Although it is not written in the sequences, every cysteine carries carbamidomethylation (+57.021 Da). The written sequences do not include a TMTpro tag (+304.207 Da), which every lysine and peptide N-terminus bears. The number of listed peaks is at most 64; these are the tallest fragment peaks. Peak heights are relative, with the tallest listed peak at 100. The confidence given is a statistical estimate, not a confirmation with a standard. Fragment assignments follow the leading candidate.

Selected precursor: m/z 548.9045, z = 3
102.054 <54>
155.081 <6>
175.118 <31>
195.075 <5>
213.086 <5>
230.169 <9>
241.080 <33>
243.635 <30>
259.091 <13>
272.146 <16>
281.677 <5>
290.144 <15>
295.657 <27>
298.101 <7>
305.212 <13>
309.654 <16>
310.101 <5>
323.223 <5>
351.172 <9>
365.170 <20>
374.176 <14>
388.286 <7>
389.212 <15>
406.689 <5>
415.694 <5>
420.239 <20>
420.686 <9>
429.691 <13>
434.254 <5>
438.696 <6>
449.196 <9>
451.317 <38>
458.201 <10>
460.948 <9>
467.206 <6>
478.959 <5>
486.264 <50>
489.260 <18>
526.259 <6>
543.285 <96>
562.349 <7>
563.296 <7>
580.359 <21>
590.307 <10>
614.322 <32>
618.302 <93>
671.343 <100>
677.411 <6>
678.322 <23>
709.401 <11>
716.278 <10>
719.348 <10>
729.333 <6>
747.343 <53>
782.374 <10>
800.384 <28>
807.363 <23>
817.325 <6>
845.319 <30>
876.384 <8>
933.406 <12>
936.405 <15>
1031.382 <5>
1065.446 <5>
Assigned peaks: {"175.12": "y1 +R", "290.14": "y2 +D", "389.21": "y3 +V", "486.26": "y4 +P", "243.64": "y4++", "543.29": "y5 +G", "272.15": "y5++", "614.32": "y6 +A", "671.34": "y7 +G", "800.38": "y8 +E", "420.24": "b1 +D", "716.28": "b3 +S(ph)E", "845.32": "b4 +E", "1031.38": "b6 +EG", "526.26": "y5-NH3", "782.37": "y8-H2O", "489.26": "b2-H3PO4", "618.30": "b3-H3PO4", "747.34": "b4-H3PO4", "876.38": "b5-H3PO4", "933.41": "b6-H3PO4", "817.33": "a4", "155.08": "int. GP", "241.08": "int. EE-H2O", "259.09": "int. EE", "102.05": "Imm-E", "305.21": "whole tag"}
Assignment: DS(ph)EEEGAGPVDR (0.99)
Elemental formula: C57[13C]7H103N16[15N]2O30P
Calculated mass: 1643.7001 Da
Error: -5.1 ppm
Matched intensity: 67%
Bond coverage: 10 of 11
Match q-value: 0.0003
Observed mass: 1643.692 Da
Order taken from the database: S2-E3

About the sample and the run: Recorded for this sample: fraction: 1. The protein sample was treated with trypsin for digestion. The spectra were recorded with HCD fragmentation.